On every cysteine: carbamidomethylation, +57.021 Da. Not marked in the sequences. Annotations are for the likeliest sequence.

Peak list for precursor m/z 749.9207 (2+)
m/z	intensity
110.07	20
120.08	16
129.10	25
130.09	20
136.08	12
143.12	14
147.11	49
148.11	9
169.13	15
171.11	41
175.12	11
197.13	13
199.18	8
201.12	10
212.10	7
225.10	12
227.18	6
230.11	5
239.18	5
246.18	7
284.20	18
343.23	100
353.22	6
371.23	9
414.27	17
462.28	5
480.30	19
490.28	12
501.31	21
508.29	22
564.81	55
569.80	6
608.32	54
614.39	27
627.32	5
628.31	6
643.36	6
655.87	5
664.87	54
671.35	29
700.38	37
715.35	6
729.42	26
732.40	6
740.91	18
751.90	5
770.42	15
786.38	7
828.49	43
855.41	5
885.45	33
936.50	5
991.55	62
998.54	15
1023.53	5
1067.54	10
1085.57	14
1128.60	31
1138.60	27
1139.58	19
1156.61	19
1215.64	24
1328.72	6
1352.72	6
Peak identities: Imm-H (110.07) | y1-H2O (129.10) | y1-NH3 (130.09) | Imm-Y (136.08) | a2 (143.12) | y1 (147.11) | PV-CO internal (169.13) | b2 (171.11) | PV internal (197.13) | LS internal (201.12) | SH internal (225.10) | y2 (246.18) | b3 (284.20) | y3 (343.23) | b4-H2O (353.22) | b4 (371.23) | y4 (414.27) | a5 (480.30) | b5-H2O (490.28) | y5 (501.31) | b5 (508.29) | y10^2 (564.81) | b11-H2O^2 (569.80) | y11^2 (608.32) | y6 (614.39) | b12^2 (627.32) | a6 (643.36) | y12-H2O^2 (655.87) | y12^2 (664.87) | b6 (671.35) | y13^2 (700.38) | y7 (729.42) | p-H2O^2 (740.91) | b7 (770.42) | y8 (828.49) | b8 (885.45) | y9 (991.55) | b9 (998.54) | b10-H2O (1067.54) | b10 (1085.57) | y10 (1128.60) | b11-H2O (1138.60) | b11 (1156.61) | y11 (1215.64) | y12 (1328.72) | b13 (1352.72)
Leading candidate: VALSHYVDISAPVK (firm)
Elemental formula: C69H111N17O20; Explained intensity: 89%; Backbone bonds with an ion: 13 of 13; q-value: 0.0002; Organism: Pristionchus pacificus

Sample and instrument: Organisms in this study: Caenorhabditis briggsae and Pristionchus pacificus. Sample conditions: material: whole animals (gravid adults); genotype: wild type; treatment: IgG control (rabbit IgG); time: adult; extract: immunoprecipitation. For digestion, trypsin was used. The instrument was Q Exactive Plus, and the fragmentation method was HCD.